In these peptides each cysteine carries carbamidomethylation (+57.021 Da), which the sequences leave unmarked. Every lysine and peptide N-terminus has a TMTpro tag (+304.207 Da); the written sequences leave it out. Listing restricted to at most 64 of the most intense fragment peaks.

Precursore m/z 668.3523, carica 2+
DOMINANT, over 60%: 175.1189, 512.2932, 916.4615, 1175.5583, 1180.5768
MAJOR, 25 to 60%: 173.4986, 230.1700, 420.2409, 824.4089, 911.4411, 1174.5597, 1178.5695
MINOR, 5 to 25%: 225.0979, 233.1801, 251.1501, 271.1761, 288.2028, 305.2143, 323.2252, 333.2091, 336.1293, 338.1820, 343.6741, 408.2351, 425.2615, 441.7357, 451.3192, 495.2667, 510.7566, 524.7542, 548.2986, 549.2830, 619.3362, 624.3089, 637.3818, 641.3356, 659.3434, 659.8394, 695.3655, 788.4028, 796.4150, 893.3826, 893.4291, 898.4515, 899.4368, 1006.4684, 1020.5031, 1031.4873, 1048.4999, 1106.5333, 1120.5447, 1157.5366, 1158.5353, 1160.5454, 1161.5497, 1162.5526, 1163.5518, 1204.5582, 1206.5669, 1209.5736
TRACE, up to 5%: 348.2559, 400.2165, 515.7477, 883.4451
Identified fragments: {"y1": 175.1189, "y2": 288.2028, "y3": 425.2615, "y4": 512.2932, "y5": 641.3356, "y6": 788.4028, "y7": 916.4615, "b1": 420.2409, "b2": 548.2986, "b3": 695.3655, "b4": 824.4089, "b5": 911.4411, "b6": 1048.4999, "b6^2": 524.7542, "y2-17": 271.1761, "y3-17": 408.2351, "y4-17": 495.2667, "y5-17": 624.3089, "y7-18": 898.4515, "y7-17": 899.4368, "b5-18": 893.4291, "b6-18^2": 515.7477, "a4": 796.4150, "a5": 883.4451, "a6": 1020.5031, "p-18^2": 659.3434, "p-17^2": 659.8394, "internal-SH": 225.0979, "internal-HL": 251.1501, "internal-SHL": 338.1820, "intact tag": 305.2143}
Possible identities: {"DQFESHLR": "99%"}
Calculated mass: 1334.6904 Da
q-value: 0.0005
Species: Rattus norvegicus
Neutral mass: 1334.690 Da
Order not fixed by the main ion series: none

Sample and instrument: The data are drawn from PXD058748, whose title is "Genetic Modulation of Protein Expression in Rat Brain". This one is from Rattus norvegicus. Experimental condition: material: whole brain. Proteins were digested with trypsin. Fragmentation: HCD; instrument: Orbitrap Fusion.